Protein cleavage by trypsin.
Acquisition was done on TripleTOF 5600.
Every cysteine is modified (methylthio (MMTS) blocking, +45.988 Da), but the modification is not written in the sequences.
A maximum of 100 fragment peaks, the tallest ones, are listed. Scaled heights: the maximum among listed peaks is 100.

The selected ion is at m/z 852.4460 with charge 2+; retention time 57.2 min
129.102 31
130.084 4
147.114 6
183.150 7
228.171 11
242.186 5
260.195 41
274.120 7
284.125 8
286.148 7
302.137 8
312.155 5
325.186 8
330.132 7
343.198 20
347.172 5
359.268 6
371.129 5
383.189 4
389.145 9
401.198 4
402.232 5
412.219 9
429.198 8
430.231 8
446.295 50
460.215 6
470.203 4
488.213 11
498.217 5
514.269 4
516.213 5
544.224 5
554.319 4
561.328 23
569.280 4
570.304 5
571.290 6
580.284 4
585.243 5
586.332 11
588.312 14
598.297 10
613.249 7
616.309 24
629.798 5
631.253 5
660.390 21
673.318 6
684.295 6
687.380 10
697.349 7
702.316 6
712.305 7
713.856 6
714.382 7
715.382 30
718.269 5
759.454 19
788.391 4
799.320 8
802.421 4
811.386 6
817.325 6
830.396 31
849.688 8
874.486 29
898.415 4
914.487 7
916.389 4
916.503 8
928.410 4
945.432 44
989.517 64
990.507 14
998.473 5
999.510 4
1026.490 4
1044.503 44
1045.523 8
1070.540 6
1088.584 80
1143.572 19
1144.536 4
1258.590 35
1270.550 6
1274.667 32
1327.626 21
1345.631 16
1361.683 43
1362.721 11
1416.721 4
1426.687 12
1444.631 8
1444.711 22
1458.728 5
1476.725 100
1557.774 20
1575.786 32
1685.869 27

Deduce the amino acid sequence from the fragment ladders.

A neutral mass of 1702.877 Da follows from the precursor at m/z 852.4460 with charge 2+.

Series: y; read from: C-terminus; start: water plus a proton (19.018):
y1 147.114: +128.096 = K
y2 260.195: +113.081 = L/I
y3 359.268: +99.073 = V
y4 446.295: +87.027 = S
y5 561.328: +115.033 = D
y6 660.390: +99.062 = V
y7 759.454: +99.064 = V
y8 874.486: +115.032 = D
y9 989.517: +115.031 = D
y10 1088.584: +99.067 = V
y11 1274.667: +186.083 = W
y12 1361.683: +87.016 = S
y13 1476.725: +115.042 = D
y14 1575.786: +99.061 = V
What remains between the final y ion and the whole peptide (MH+)? 128.10 = K

b series (read from the N-terminus; start 1.007, a proton):
b2 228.171: +227.164 = tentatively K + V, order unknown
b3 343.198: +115.027 = D
b4 430.231: +87.033 = S
b5 616.309: +186.078 = W
b6 715.382: +99.073 = V
b7 830.396: +115.014 = D
b8 945.432: +115.036 = D
b9 1044.503: +99.071 = V
b10 1143.572: +99.069 = V
b11 1258.590: +115.018 = D
b12 1345.631: +87.041 = S
b13 1444.711: +99.080 = V
Delta (MH+ - H2O - last b): 241.16 = tentatively K + L/I, order unknown

The sequence assigned to this spectrum is KVDSWVDDVVDSVLK, and its computed mass is 1702.878 Da. Telling L from I takes more than these masses.

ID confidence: 0.99
Labelled peaks:
y1	147.114
y2	260.195
y3	359.268
y4	446.295
y5	561.328
y6	660.390
y7	759.454
y8	874.486
y9	989.517
y10	1088.584
y11	1274.667
y12	1361.683
y13	1476.725
y14	1575.786
y14++	788.391
b2	228.171
b3	343.198
b4	430.231
b5	616.309
b6	715.382
b7	830.396
b8	945.432
b9	1044.503
b10	1143.572
b11	1258.590
b11++	629.798
b12	1345.631
b12++	673.318
b13	1444.711
b14	1557.774
y1-H2O	129.102
y1-NH3	130.084
y2-H2O	242.186
y13-H2O	1458.728
b3-H2O	325.186
b4-H2O	412.219
b5-H2O	598.297
b8-NH3	928.410
b9-H2O	1026.490
b12-H2O	1327.626
b13-H2O	1426.687
b13-H2O++	713.856
a4	402.232
a5	588.312
a6	687.380
a7	802.421
SW internal	274.120
VDS-H2O internal	284.125
VDS internal	302.137
VDD internal	330.132
DSW-H2O internal	371.129
DSW internal	389.145
VVDS internal	401.198
VDDV internal	429.198
VDSW internal	488.213
WVDD internal	516.213
y9 M+1	990.507
b9 M+1	1045.523